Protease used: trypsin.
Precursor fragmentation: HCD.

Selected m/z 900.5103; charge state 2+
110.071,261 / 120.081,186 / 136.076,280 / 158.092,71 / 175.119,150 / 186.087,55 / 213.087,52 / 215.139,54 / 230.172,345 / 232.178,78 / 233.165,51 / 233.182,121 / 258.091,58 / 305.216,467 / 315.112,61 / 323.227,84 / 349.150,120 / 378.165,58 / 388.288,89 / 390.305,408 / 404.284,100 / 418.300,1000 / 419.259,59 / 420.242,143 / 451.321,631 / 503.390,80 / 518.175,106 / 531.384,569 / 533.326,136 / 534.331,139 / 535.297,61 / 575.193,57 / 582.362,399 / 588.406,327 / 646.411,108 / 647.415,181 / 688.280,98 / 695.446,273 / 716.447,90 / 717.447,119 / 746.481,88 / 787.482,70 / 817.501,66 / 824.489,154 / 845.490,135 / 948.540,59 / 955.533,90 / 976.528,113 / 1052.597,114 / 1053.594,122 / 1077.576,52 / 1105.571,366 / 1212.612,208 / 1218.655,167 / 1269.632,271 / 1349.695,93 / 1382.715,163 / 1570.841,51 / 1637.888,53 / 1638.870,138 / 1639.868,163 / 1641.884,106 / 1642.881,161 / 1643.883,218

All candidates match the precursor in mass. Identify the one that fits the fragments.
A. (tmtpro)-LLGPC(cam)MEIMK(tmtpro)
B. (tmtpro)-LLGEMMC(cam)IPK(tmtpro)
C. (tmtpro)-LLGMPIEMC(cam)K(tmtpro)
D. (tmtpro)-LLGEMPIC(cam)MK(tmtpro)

The answer is A, (tmtpro)-LLGPC(cam)MEIMK(tmtpro).

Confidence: very high, 99%
Annotation: 258.09: internal PC(cam), 305.22: intact tag, 315.11: internal GPC(cam), 390.31: a1, 418.30: b1, 451.32: y1, 503.39: a2, 518.18: internal PC(cam)ME, 531.38: b2, 582.36: y2, 588.41: b3, 695.45: y3, 824.49: y4, 845.49: b5, 948.54: a6, 955.53: y5, 976.53: b6, 1077.58: a7, 1105.57: b7, 1212.61: y7, 1218.66: b8, 1269.63: y8, 1349.70: b9, 1382.72: y9